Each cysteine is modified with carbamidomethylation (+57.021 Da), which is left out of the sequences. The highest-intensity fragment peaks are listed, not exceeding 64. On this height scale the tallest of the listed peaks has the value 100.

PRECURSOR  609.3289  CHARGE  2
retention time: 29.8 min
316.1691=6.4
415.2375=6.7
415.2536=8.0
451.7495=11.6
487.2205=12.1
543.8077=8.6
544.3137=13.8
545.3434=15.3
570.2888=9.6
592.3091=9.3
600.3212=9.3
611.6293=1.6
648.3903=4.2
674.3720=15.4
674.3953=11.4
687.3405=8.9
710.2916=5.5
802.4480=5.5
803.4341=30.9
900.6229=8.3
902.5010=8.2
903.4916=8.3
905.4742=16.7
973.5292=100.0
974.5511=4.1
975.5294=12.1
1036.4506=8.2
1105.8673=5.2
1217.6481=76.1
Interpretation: MIAVEEKEIR
Estimated confidence: almost certain
Also possible: -
Calculated mass: 1216.6486 Da; Precursor mass error: -4.4 ppm; Intensity explained: 65%; Cleavages seen: 6 of 9; Precursor neutral mass: 1216.643 Da; Order not fixed by the main ion series: K7-R10
Peak assignments: 545.3434 [y_4+], 674.3720 [y_5+], 803.4341 [y_6+], 902.5010 [y_7+], 451.7495 [y_7++], 973.5292 [y_8+], 543.8077 [y_9++], 316.1691 [b_3+], 415.2375 [b_4+], 600.3212 [p-H2O++], 1217.6481 [p+]

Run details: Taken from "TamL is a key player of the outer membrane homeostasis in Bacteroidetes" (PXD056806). Organism(s): Flavobacterium johnsoniae. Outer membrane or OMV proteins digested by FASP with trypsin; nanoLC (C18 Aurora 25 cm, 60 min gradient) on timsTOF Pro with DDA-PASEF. Enzymatic digestion was performed using trypsin. Mass spectrometer: timsTOF Pro.